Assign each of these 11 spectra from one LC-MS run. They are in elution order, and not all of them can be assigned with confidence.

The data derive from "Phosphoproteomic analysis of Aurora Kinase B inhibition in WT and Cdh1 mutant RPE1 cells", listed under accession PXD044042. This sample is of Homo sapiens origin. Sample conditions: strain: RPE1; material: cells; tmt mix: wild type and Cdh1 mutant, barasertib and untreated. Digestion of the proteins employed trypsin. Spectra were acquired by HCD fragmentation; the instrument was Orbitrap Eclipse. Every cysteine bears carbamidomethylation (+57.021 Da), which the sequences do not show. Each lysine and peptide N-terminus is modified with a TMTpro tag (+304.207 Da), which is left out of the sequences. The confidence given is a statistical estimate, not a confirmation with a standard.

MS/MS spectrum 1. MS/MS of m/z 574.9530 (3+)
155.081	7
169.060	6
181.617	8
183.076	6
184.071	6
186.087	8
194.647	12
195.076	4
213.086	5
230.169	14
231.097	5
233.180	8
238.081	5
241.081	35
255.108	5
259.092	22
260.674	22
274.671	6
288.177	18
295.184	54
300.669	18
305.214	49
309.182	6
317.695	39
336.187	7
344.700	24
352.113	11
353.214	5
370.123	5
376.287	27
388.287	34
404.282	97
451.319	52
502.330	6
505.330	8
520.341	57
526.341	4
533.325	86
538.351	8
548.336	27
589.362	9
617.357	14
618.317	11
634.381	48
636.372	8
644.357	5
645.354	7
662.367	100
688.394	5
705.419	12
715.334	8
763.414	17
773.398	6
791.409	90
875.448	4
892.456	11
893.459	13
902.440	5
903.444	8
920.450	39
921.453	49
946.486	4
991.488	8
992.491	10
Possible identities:
1) VEEEEANS[Phospho]K - 99%
Explained intensity: 63%; Taxon: Homo sapiens; Order taken from the database: none
Fragment ions: 451.319 is y1, 618.317 is y2, 404.282 is b1, 533.325 is b2, 662.367 is b3, 791.409 is b4, 920.450 is b5, 991.488 is b6, 520.341 is y2-98, 260.674 is y2-98^2, 715.334 is y3-17, 317.695 is y3-98^2, 705.419 is y4-98, 353.214 is y4-98^2, 644.357 is b3-18, 773.398 is b4-18, 902.440 is b5-18, 376.287 is a1, 505.330 is a2, 763.414 is a4, 892.456 is a5, 186.087 is internal AN, 231.097 is internal EE-28, 241.081 is internal EE-18, 259.092 is internal EE, 305.214 is whole tag

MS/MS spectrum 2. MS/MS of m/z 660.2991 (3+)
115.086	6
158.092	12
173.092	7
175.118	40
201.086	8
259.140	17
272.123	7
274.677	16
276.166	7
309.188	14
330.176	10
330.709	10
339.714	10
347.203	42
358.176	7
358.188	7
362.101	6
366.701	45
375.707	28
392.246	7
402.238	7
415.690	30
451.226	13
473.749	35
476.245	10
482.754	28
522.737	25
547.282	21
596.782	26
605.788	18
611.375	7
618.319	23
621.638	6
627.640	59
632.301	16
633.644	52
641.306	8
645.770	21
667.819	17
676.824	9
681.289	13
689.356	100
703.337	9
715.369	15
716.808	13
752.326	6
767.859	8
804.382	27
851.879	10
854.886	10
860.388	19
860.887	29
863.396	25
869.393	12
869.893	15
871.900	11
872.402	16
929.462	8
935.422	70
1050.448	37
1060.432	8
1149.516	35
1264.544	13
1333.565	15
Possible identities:
1) SRS[Phospho]DVDMDAAAEATR - 98%
Explained intensity: 69%; Taxon: Homo sapiens; Order taken from the database: none
Fragment ions: 175.118 is y1, 276.166 is y2, 347.203 is y3, 476.245 is y4, 547.282 is y5, 618.319 is y6, 689.356 is y7, 804.382 is y8, 935.422 is y9, 1050.448 is y10, 1149.516 is y11, 1264.544 is y12, 392.246 is b1, 274.677 is b2^2, 358.176 is b3^2, 415.690 is b4^2, 522.737 is b6^2, 645.770 is b8^2, 681.289 is b9^2, 716.808 is b10^2, 752.326 is b11^2, 158.092 is y1-17, 259.140 is y2-17, 330.176 is y3-17, 1333.565 is y13-98, 309.188 is b3-98^2, 366.701 is b4-98^2, 473.749 is b6-98^2, 596.782 is b8-98^2, 632.301 is b9-98^2, 667.819 is b10-98^2, 703.337 is b11-98^2, 767.859 is b12-98^2, 627.640 is p-98^3, 173.092 is internal AT, 201.086 is internal AE, 272.123 is internal AAE, 362.101 is internal DMD

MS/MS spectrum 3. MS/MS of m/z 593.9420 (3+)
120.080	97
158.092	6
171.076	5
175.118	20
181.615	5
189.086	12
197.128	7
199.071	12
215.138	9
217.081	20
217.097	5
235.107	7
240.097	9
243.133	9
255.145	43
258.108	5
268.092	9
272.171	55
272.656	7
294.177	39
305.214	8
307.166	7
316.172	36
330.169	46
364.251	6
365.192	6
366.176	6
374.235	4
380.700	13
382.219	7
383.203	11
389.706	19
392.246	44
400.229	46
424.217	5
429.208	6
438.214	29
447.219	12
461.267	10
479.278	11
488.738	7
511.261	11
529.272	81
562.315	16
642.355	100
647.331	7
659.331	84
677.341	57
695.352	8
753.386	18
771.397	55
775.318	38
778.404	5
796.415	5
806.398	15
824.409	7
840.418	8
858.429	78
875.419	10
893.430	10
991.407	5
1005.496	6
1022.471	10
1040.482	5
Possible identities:
1) SST[Phospho]DFSELEQPR - 75%
2) SS[Phospho]TDFSELEQPR - 25%
Taxon: Homo sapiens
Fragment ions, assuming the first: 175.118 is y1, 272.171 is y2, 400.229 is y3, 529.272 is y4, 642.355 is y5, 771.397 is y6, 858.429 is y7, 1005.496 is y8, 392.246 is b1, 479.278 is b2, 775.318 is b4, 158.092 is y1-17, 255.145 is y2-17, 382.219 is y3-18, 383.203 is y3-17, 511.261 is y4-18, 753.386 is y6-18, 840.418 is y7-18, 461.267 is b2-18, 562.315 is b3-98, 677.341 is b4-98, 824.409 is b5-98, 991.407 is b6-18, 1040.482 is b7-98, 364.251 is a1, 189.086 is internal SE-28, 199.071 is internal SE-18, 215.138 is internal EL-28, 217.081 is internal SE, 217.097 is internal FS-18, 235.107 is internal FS, 240.097 is internal EQ-18, 243.133 is internal EL, 258.108 is internal EQ, 120.080 is imm. F, 305.214 is whole tag

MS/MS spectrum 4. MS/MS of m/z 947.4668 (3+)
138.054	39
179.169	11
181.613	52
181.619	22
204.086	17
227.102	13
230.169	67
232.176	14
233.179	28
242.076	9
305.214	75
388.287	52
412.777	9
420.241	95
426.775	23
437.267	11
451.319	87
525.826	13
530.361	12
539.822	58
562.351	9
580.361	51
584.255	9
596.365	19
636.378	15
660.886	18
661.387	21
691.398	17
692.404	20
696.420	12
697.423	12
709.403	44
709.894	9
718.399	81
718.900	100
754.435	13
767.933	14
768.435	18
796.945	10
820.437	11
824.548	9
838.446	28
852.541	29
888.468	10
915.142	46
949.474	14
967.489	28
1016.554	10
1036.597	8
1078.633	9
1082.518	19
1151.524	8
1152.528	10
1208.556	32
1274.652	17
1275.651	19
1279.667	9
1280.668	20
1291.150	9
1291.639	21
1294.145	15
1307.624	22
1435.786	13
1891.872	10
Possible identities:
1) DKPEIEDVGS[Phospho]DEEEEK - 99%
Explained intensity: 61%; Order taken from the database: P3-E4, G9-S10
Fragment ions: 451.319 is y1, 580.361 is y2, 709.403 is y3, 838.446 is y4, 967.489 is y5, 1082.518 is y6, 420.241 is b1, 852.541 is b2, 426.775 is b2^2, 1078.633 is b4, 539.822 is b4^2, 596.365 is b5^2, 660.886 is b6^2, 1435.786 is b7, 718.399 is b7^2, 767.933 is b8^2, 562.351 is y2-18, 691.398 is y3-18, 820.437 is y4-18, 949.474 is y5-18, 1208.556 is y8-98, 1307.624 is y9-98, 888.468 is b11-98^2, 824.548 is a2, 227.102 is internal PE, 530.361 is internal KP, 584.255 is internal PEIED, 305.214 is whole tag, 661.387 is b6^2 M+1, 718.900 is b7^2 M+1, 768.435 is b8^2 M+1

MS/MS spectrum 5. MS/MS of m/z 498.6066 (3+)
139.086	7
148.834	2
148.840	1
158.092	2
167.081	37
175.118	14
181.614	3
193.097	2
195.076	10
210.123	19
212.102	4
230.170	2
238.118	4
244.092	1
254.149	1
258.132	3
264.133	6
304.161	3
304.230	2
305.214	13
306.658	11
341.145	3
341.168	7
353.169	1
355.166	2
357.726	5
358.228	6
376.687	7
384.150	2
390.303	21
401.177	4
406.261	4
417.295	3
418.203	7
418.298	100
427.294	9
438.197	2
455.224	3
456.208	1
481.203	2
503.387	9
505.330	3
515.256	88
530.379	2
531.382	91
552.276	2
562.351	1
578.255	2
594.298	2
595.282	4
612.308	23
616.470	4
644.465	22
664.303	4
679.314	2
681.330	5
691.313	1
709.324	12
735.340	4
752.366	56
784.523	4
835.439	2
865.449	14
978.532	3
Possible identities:
1) LLLAS[Phospho]PPNER - 99%
Explained intensity: 76%; Taxon: Homo sapiens; Order taken from the database: A4-S5
Fragment ions: 175.118 is y1, 304.161 is y2, 418.203 is y3, 515.256 is y4, 258.132 is y4^2, 612.308 is y5, 306.658 is y5^2, 418.298 is b1, 531.382 is b2, 644.465 is b3, 158.092 is y1-17, 401.177 is y3-17, 594.298 is y5-18, 595.282 is y5-17, 681.330 is y6-98, 341.168 is y6-98^2, 752.366 is y7-98, 376.687 is y7-98^2, 865.449 is y8-98, 978.532 is y9-98, 784.523 is b5-98, 390.303 is a1, 503.387 is a2, 616.470 is a3, 212.102 is internal PN, 244.092 is internal NE, 341.145 is internal PNE, 438.197 is internal PPNE, 305.214 is whole tag

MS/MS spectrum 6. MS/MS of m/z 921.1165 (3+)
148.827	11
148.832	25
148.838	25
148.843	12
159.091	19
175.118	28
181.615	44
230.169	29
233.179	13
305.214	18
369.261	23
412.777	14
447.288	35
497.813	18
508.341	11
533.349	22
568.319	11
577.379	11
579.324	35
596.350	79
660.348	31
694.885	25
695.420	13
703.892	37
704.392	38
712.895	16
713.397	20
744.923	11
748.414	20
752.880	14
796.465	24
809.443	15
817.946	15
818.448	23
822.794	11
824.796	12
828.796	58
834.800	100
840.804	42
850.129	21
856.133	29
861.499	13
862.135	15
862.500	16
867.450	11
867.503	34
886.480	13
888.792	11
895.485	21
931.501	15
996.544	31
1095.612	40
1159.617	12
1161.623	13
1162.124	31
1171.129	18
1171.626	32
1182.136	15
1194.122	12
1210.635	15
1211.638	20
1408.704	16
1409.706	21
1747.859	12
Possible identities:
1) KSS[Phospho]TVS[Phospho]EDVEATVPM[Oxidation]LQR - 75%
2) KSST[Phospho]VS[Phospho]EDVEATVPM[Oxidation]LQR - 5%
3) KS[Phospho]STVS[Phospho]EDVEATVPM[Oxidation]LQR - 5%
Taxon: Homo sapiens
Fragment ions, assuming the first: 175.118 is y1, 660.348 is y5, 931.501 is y8, 1159.617 is y10, 369.261 is b1^2, 412.777 is b2^2, 596.350 is y5-64, 695.420 is y6-64, 796.465 is y7-64, 867.503 is y8-64, 996.544 is y9-64, 1095.612 is y10-64, 1210.635 is y11-64, 447.288 is b3-98^2, 497.813 is b4-98^2, 752.880 is b8-98^2, 305.214 is whole tag, 1211.638 is y11-64 M+1

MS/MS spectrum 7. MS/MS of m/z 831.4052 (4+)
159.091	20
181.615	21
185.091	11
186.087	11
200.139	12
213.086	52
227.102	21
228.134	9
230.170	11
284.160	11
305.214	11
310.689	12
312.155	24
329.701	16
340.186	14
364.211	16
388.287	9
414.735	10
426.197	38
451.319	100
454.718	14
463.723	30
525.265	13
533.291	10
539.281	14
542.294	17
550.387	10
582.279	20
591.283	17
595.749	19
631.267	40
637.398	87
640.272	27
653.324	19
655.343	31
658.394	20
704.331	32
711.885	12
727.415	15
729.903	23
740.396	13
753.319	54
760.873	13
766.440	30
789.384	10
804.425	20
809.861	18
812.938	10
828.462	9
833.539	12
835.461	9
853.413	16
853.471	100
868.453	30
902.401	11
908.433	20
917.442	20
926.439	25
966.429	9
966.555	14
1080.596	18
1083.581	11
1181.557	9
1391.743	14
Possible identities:
1) RQS[Phospho]ST[Phospho]PSAPELGQQPDVNISEWK - 70%
2) RQS[Phospho]S[Phospho]TPSAPELGQQPDVNISEWK - 25%
Taxon: Homo sapiens
Fragment ions, assuming the first: 451.319 is y1, 637.398 is y2, 766.440 is y3, 853.471 is y4, 966.555 is y5, 1080.596 is y6, 1391.743 is y9, 640.272 is b8^2, 753.319 is b10^2, 809.861 is b11^2, 902.401 is b13^2, 966.429 is b14^2, 310.689 is y2-17^2, 835.461 is y4-18, 658.394 is b3-98, 329.701 is b3-98^2, 926.439 is b5-98, 463.723 is b5-98^2, 595.749 is b7-18^2, 1181.557 is b8-98, 591.283 is b8-98^2, 631.267 is b8-18^2, 704.331 is b10-98^2, 760.873 is b11-98^2, 789.384 is b12-98^2, 853.413 is b13-98^2, 917.442 is b14-98^2, 185.091 is internal PS, 186.087 is internal GQ, 200.139 is internal NI-28, 213.086 is internal PD, 227.102 is internal PE, 228.134 is internal NI, 312.155 is internal PDV, 340.186 is internal PEL, 426.197 is internal PDVN, 525.265 is internal PELGQ, 539.281 is internal PDVNI, 653.324 is internal PELGQQ, 159.091 is imm. W, 305.214 is whole tag

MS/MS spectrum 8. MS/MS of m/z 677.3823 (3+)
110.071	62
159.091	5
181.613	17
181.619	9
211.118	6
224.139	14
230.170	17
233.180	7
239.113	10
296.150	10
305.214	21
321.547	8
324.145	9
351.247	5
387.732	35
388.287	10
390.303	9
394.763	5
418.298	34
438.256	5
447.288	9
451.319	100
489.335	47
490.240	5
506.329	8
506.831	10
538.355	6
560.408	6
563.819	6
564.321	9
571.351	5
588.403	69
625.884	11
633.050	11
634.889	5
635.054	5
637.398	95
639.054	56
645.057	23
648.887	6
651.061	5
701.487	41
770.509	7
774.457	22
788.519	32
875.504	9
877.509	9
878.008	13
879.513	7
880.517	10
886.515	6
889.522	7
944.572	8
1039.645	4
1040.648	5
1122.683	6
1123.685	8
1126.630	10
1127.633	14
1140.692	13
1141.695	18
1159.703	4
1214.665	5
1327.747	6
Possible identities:
1) LAVLSSS[Phospho]LTHWK - 60%
2) LAVLSS[Phospho]SLTHWK - 35%
Taxon: Homo sapiens
Fragment ions, assuming the first: 451.319 is y1, 637.398 is y2, 774.457 is y3, 387.732 is y3^2, 875.504 is y4, 438.256 is y4^2, 418.298 is b1, 489.335 is b2, 588.403 is b3, 701.487 is b4, 788.519 is b5, 770.509 is b5-18, 944.572 is b7-98, 390.303 is a1, 560.408 is a3, 211.118 is internal TH-28, 239.113 is internal TH, 296.150 is internal HW-28, 324.145 is internal HW, 110.071 is imm. H, 159.091 is imm. W, 305.214 is whole tag

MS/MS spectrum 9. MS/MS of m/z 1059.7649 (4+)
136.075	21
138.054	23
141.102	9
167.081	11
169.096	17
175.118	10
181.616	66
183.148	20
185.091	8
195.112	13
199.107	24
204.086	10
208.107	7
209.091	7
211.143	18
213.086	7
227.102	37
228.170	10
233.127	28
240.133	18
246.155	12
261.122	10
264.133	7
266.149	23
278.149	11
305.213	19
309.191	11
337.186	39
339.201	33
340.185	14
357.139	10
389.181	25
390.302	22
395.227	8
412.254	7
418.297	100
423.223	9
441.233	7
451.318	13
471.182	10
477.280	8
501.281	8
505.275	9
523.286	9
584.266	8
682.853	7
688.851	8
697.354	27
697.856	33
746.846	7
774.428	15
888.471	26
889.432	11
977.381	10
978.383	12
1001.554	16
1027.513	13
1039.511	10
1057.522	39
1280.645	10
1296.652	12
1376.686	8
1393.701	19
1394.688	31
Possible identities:
1) LPGSDNLYDDPYQPEITPSPLQPPAAPAPTS[Phospho]TTSSAR - 20%
2) LPGSDNLYDDPYQPEITPSPLQPPAAPAPTSTTSS[Phospho]AR - 20%
3) LPGSDNLYDDPYQPEITPSPLQPPAAPAPT[Phospho]STTSSAR - 15%
4) LPGSDNLYDDPYQPEITPSPLQPPAAPAPTSTTS[Phospho]SAR - 15%
Fragment ions, assuming the first: 175.118 is y1, 246.155 is y2, 418.297 is b1, 774.428 is b5, 888.471 is b6, 1001.554 is b7, 889.432 is y9-98, 1057.522 is y11-98, 1296.652 is y14-98, 1393.701 is y15-98, 697.354 is y15-98^2, 390.302 is a1, 240.133 is internal PAA, 266.149 is internal PPA, 337.186 is internal PPAA, 339.201 is internal PLQ, 340.185 is internal PEI, 357.139 is internal PGSD, 389.181 is internal PYQ, 395.227 is internal PSPL, 441.233 is internal PEIT, 471.182 is internal PGSDN, 505.275 is internal PPAAPA, 523.286 is internal PSPLQ, 584.266 is internal PGSDNL, 136.075 is imm. Y, 305.213 is whole tag, 697.856 is y15-98^2 M+1

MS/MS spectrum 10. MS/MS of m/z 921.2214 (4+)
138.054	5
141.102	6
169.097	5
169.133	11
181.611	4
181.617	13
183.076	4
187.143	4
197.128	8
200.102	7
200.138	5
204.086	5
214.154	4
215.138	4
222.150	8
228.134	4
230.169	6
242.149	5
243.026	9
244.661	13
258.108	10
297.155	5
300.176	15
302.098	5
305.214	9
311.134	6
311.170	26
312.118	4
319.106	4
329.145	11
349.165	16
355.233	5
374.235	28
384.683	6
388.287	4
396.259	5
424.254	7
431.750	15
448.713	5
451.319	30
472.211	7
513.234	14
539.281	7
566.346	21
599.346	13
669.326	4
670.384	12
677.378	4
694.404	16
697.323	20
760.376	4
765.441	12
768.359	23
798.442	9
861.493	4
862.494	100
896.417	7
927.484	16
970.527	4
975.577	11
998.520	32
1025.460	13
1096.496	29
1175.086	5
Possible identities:
1) S[Phospho]PQAQEAPVNIDEGLTGCTIQLLPAQDK - 90%
Explained intensity: 76%; Taxon: Homo sapiens; Order taken from the database: P2-Q3, P8-L22
Fragment ions: 451.319 is y1, 566.346 is y2, 694.404 is y3, 765.441 is y4, 862.494 is y5, 431.750 is y5^2, 975.577 is y6, 472.211 is b1, 697.323 is b3, 768.359 is b4, 896.417 is b5, 1025.460 is b6, 1096.496 is b7, 677.378 is y3-17, 599.346 is b3-98, 670.384 is b4-98, 798.442 is b5-98, 927.484 is b6-98, 998.520 is b7-98, 669.326 is a3, 141.102 is internal AP-28, 169.097 is internal AP, 169.133 is internal PV-28, 187.143 is internal LT-28, 197.128 is internal PV, 200.102 is internal QA, 200.138 is internal NI-28, 214.154 is internal IQ-28, 215.138 is internal LT, 228.134 is internal NI, 242.149 is internal IQ, 258.108 is internal QE, 297.155 is internal PQA, 302.098 is internal DEG, 311.134 is internal AQE-18, 311.170 is internal PVN, 319.106 is internal TGC, 329.145 is internal AQE, 355.233 is internal IQL, 424.254 is internal PVNI, 539.281 is internal PVNID, 305.214 is whole tag

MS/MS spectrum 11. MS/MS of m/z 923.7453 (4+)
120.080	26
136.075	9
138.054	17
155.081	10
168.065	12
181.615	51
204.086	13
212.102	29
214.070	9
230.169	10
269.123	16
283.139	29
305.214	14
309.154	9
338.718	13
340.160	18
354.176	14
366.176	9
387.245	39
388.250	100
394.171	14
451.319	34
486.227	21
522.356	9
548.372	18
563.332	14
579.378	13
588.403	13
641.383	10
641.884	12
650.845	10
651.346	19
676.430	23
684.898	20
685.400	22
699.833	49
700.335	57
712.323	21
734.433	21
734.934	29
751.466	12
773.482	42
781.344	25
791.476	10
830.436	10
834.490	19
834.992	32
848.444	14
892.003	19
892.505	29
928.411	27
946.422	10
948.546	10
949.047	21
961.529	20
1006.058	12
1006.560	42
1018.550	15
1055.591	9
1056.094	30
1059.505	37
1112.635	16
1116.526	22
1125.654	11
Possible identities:
1) T[Phospho]PESFLGPNAALVDLDSLVSRPGPTPPGAK - 99%
Explained intensity: 61%; Taxon: Homo sapiens; Order taken from the database: P2-E3, S4-F5, P8-L12, S17-L18, P22-T25
Fragment ions: 451.319 is y1, 522.356 is y2, 579.378 is y3, 676.430 is y4, 338.718 is y4^2, 773.482 is y5, 387.245 is y5^2, 1125.654 is y9, 563.332 is y9^2, 641.383 is y10^2, 684.898 is y11^2, 734.433 is y12^2, 834.490 is y14^2, 892.003 is y15^2, 948.546 is y16^2, 1006.058 is y17^2, 1055.591 is y18^2, 486.227 is b1, 712.323 is b3, 946.422 is b5, 1059.505 is b6, 1116.526 is b7, 781.344 is b4-18, 848.444 is b5-98, 928.411 is b5-18, 961.529 is b6-98, 1018.550 is b7-98, 155.081 is internal GP, 212.102 is internal PN, 269.123 is internal GPN, 283.139 is internal PNA, 340.160 is internal GPNA, 354.176 is internal PNAA, 120.080 is imm. F, 305.214 is whole tag, 641.884 is y10^2 M+1, 685.400 is y11^2 M+1, 734.934 is y12^2 M+1, 834.992 is y14^2 M+1, 892.505 is y15^2 M+1, 949.047 is y16^2 M+1